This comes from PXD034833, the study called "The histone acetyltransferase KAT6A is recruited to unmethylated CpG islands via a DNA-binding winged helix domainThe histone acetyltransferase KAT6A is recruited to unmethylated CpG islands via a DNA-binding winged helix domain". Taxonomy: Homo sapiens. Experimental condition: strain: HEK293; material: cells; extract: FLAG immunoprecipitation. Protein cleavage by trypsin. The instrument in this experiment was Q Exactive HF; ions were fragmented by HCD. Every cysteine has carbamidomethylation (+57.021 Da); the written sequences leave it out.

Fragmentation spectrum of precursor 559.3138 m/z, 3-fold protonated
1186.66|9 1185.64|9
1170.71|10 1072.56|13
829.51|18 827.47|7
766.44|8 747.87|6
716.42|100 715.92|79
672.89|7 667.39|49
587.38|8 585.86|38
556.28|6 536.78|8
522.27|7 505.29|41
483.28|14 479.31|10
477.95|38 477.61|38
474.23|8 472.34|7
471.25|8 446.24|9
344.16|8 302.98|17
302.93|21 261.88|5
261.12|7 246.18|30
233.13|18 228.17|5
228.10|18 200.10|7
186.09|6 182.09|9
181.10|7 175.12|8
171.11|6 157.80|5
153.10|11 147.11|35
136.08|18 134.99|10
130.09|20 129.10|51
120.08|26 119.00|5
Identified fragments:
147.11: y1 +K
246.18: y2 +V
472.34: y4 +LI
587.38: y5 +D
716.42: y6 +E
829.51: y7 +L
479.31: y8^2 +K
1170.71: y11 +GGV
585.86: y11^2
667.39: y12^2 +Y
715.92: y13^2 +P
477.61: y13^3
766.44: y14^2 +T
129.10: y1-H2O
130.09: y1-NH3
228.17: y2-H2O
228.10: b3-H2O
233.13: internal PY-CO
261.12: internal PY
471.25: internal LEDL
136.08: Y immonium
477.95: y13^3 13C
Candidate sequences:
#1 GSTPYGGVKLEDLIVK [almost certain]
Molecular formula: C76H126N18O24 | Precursor error: +0.2 ppm | Matched intensity: 68% | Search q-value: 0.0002 | Order taken from the database: G1-S2, G6-V8